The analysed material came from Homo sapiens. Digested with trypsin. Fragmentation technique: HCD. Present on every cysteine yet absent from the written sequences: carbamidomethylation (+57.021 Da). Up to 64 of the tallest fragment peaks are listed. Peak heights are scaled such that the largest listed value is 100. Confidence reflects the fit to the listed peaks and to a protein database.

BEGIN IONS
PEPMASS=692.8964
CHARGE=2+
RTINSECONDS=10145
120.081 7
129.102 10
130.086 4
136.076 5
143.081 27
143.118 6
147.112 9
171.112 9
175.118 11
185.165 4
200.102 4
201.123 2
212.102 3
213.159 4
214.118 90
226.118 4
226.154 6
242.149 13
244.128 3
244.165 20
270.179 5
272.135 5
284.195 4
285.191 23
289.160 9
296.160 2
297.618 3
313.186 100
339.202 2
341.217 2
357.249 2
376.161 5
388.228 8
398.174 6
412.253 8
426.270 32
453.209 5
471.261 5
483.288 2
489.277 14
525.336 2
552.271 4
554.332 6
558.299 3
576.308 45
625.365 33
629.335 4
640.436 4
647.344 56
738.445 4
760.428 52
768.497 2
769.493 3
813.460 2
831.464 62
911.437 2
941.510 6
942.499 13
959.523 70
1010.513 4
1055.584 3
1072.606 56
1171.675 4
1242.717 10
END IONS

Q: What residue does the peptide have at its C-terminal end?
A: Arginine (R).

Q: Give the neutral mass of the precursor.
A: Computed: 1383.778 Da. Method: (m/z − 1.00728) × 2.

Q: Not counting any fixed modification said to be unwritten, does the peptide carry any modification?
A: Yes, it is modified: carbamylation on the N-terminus.

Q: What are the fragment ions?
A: 175.118 is y1 +R, 289.160 is y2 +N, 388.228 is y3 +V, 489.277 is y4 +T, 576.308 is y5 +S, 647.344 is y6 +A, 760.428 is y7 +L, 831.464 is y8 +A, 959.523 is y9 +Q, 1072.606 is y10 +L, 1171.675 is y11 +V, 1242.717 is y12 +A, 143.081 is b1 +(carb)-V, 214.118 is b2 +A, 313.186 is b3 +V, 426.270 is b4 +L, 554.332 is b5 +Q, 625.365 is b6 +A, 738.445 is b7 +L, 272.135 is y2-NH3, 471.261 is y4-H2O, 558.299 is y5-H2O, 629.335 is y6-H2O, 813.460 is y8-H2O, 941.510 is y9-H2O, 942.499 is y9-NH3, 1055.584 is y10-NH3, 285.191 is a3, 143.118 is int AV-CO, 171.112 is int AV, 185.165 is int VL-CO, 200.102 is int QA, 201.123 is int TV, 213.159 is int VL, 242.149 is int LQ, 284.195 is int AVL, 341.217 is int VLQ, 412.253 is int AVLQ

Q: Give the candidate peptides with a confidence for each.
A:
#1 (carb)-VAVLQALASTVNR (prob. 99%)